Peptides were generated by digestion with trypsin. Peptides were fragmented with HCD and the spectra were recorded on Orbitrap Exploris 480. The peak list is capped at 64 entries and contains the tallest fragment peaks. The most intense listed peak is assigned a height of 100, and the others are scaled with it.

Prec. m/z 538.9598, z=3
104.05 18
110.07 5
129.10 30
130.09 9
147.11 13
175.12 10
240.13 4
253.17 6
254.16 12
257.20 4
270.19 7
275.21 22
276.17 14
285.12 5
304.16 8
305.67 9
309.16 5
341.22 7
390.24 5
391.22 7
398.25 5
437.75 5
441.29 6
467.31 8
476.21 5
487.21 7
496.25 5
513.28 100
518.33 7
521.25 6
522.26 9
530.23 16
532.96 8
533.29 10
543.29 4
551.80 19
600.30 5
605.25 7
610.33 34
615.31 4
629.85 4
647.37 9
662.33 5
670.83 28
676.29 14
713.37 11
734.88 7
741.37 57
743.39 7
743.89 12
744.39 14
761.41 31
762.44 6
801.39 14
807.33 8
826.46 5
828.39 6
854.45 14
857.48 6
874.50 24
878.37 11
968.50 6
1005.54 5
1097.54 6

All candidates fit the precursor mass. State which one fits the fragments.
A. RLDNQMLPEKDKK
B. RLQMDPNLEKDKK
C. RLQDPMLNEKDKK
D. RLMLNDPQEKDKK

C, sequence RLQDPMLNEKDKK. Matching b and y ions: 10 for A, 14 for B, 21 for C and 11 for D.

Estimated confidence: very strong
Identified fragments: 104.05: immonium M | 129.10: y1-H2O | 130.09: y1-NH3 | 147.11: y1 | 253.17: b2-NH3 | 257.20: y2-H2O | 270.19: b2 | 275.21: y2 | 305.67: b5^2 | 390.24: y3 | 398.25: b3 | 437.75: y7^2 | 487.21: int. NEKD | 496.25: b4-NH3 | 513.28: b4 | 518.33: y4 | 532.96: p-H2O^3 | 533.29: p-NH3^3 | 543.29: y9-NH3^2 | 551.80: y9^2 | 610.33: b5 | 647.37: y5 | 662.33: b11-NH3^2 | 670.83: b11^2 | 713.37: a6 | 734.88: b12^2 | 741.37: b6 | 744.39: y6-NH3 | 761.41: y6 | 826.46: a7 | 854.45: b7 | 857.48: y7-NH3 | 874.50: y7 | 968.50: b8 | 1005.54: y8 | 1097.54: b9